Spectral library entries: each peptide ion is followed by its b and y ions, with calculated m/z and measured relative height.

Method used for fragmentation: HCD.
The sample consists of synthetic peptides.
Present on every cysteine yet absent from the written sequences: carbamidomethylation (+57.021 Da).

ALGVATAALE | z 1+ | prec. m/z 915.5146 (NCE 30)
185.128(38) (b2)
242.150(76) (b3)
261.145(31) (y2)
332.182(18) (y3)
341.218(90) (b4)
412.255(81) (b5)
504.266(19) (y5)
513.303(62) (b6)
584.340(100) (b7)
655.377(96) (b8)

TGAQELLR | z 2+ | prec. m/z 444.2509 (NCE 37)
159.076(100) (b2)
175.119(61) (y1)
230.114(17) (b3)
288.203(27) (y2)
358.172(3) (b4)
401.287(46) (y3)
530.330(74) (y4)
658.388(59) (y5)
729.425(42) (y6)
786.447(50) (y7)

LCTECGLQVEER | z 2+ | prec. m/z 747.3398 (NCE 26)
175.119(6) (y1)
274.122(51) (b2)
304.162(13) (y2)
375.170(10) (b3)
433.204(26) (y3)
495.737(6) (y8^2+)
504.212(8) (b4)
532.273(22) (y4)
560.259(2) (y9^2+)
610.782(8) (y10^2+)
660.331(28) (y5)
664.243(3) (b5)
690.798(27) (y11^2+)
721.264(4) (b6)
773.415(8) (y6)
830.437(43) (y7)
834.348(4) (b7)
962.407(4) (b8)
990.467(57) (y8)
1061.475(4) (b9)
1119.510(34) (y9)
1190.518(1) (b10)
1220.558(100) (y10)
1380.588(3) (y11)

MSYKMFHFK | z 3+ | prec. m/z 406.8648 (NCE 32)
147.113(58) (y1)
216.124(4) (y3^2+)
219.080(10) (b2)
294.181(73) (y2)
355.178(4) (y5^2+)
419.226(33) (y6^2+)
431.240(60) (y3)
500.757(13) (y7^2+)
510.238(15) (b4)
544.273(58) (y8^2+)
578.309(50) (y4)
709.349(100) (y5)
837.444(63) (y6)

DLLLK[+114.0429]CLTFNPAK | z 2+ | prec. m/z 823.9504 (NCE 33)
147.113(12) (y1)
218.150(7) (y2)
229.118(92) (b2)
315.203(71) (y3)
342.202(81) (b3)
429.246(29) (y4)
455.286(12) (b4)
576.314(21) (y5)
596.811(32) (y9^2+)
653.353(30) (y10^2+)
677.362(37) (y6)
697.424(10) (b5)
709.895(16) (y11^2+)
766.437(2) (y12^2+)
790.446(27) (y7)
857.455(2) (b6)
950.476(100) (y8)
970.539(2) (b7)
1071.587(1) (b8)
1192.614(68) (y9)
1218.655(3) (b9)
1305.698(35) (y10)
1332.698(3) (b10)
1418.782(7) (y11)

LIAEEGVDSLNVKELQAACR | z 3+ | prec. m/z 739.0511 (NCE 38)
175.119(35) (y1)
227.175(79) (b2)
298.213(14) (b3)
335.150(7) (y2)
406.187(13) (y3)
477.224(35) (y4)
488.256(16) (y8^2+)
594.811(7) (y10^2+)
605.282(29) (y5)
694.869(21) (y12^2+)
718.366(60) (y6)
752.383(8) (y13^2+)
801.917(7) (y14^2+)
830.428(27) (y15^2+)
847.409(82) (y7)
894.949(14) (y16^2+)
959.470(5) (y17^2+)
975.504(100) (y8)
994.989(21) (y18^2+)
1074.572(42) (y9)
1188.615(54) (y10)
1301.699(15) (y11)
1388.731(17) (y12)
1503.758(20) (y13)

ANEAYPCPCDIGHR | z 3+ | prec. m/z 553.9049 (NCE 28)
175.119(6) (y1)
186.087(18) (b2)
315.130(11) (b3)
369.199(5) (y3)
386.167(2) (b4)
427.701(11) (y7^2+)
482.283(8) (y4)
507.716(13) (y8^2+)
549.230(2) (b5)
556.242(100) (y9^2+)
597.310(5) (y5)
637.774(46) (y10^2+)
673.292(2) (y11^2+)
737.814(5) (y12^2+)
757.341(5) (y6)
854.394(56) (y7)
1014.424(6) (y8)
1111.477(14) (y9)

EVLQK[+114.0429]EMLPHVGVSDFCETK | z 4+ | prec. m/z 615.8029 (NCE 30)
147.113(20) (y1)
229.118(23) (b2)
248.160(31) (y2)
269.121(5) (y4^2+)
342.655(14) (y5^2+)
377.203(15) (y3)
443.684(4) (y7^2+)
470.261(4) (b4)
537.234(66) (y4)
639.793(22) (y11^2+)
664.317(20) (y16^3+)
684.302(50) (y5)
688.319(100) (y12^2+)
707.003(7) (y17^3+)
744.698(15) (y18^3+)
744.861(25) (y13^2+)
799.329(26) (y6)
810.381(27) (y14^2+)
874.903(24) (y15^2+)
886.361(30) (y7)
985.430(6) (y8)
995.972(11) (y16^2+)
1042.451(53) (y9)
1141.519(25) (y10)
1278.578(3) (y11)